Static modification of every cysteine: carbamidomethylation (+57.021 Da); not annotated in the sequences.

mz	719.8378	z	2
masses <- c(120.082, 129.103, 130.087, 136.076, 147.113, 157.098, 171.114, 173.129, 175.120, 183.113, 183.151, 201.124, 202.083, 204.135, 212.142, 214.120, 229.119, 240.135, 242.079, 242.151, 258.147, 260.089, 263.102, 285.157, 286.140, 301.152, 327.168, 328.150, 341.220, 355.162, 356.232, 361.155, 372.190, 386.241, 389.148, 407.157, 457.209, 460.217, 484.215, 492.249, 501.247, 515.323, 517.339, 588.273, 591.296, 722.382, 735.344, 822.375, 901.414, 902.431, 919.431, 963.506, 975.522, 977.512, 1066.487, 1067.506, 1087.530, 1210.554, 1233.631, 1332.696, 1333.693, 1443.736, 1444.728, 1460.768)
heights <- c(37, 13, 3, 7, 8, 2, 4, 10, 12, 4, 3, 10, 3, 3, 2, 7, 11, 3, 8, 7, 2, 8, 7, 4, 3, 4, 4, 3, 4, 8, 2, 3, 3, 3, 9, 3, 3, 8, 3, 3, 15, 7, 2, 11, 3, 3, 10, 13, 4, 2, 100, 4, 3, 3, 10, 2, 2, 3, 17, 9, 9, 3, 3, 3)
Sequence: IDGSFPSFSPGGDR
Estimated probability: 99%
Molecular formula: C63H91N17O22
Error: +6.0 ppm
Cleavages seen: 9 of 13
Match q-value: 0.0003
Measured neutral mass: 1437.661 Da
Fragment annotation: [(175.120, "y1"), (501.247, "y5"), (588.273, "y6"), (735.344, "y7"), (822.375, "y8"), (919.431, "y9"), (460.217, "y9++"), (1066.487, "y10"), (1210.554, "y12"), (229.119, "b2"), (286.140, "b3"), (484.215, "y5-NH3"), (901.414, "y9-H2O"), (355.162, "b4-H2O"), (201.124, "a2"), (258.147, "a3"), (242.079, "int. DGS-H2O"), (260.089, "int. DGS"), (407.157, "int. DGSF"), (120.082, "F immonium")]

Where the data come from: Sample origin: Arabidopsis thaliana. Soluble protein extracts from 6-day-old seedlings grown on plates with or without the plastid translation inhibitor lincomycin were analysed by DDA proteomics to find chloroplast transit peptide fragments. Wild type and gun1 mutants were compared; the runs here are wild type (Col-0) only. Proteolytic enzyme: trypsin. The mass spectrometer was Q Exactive.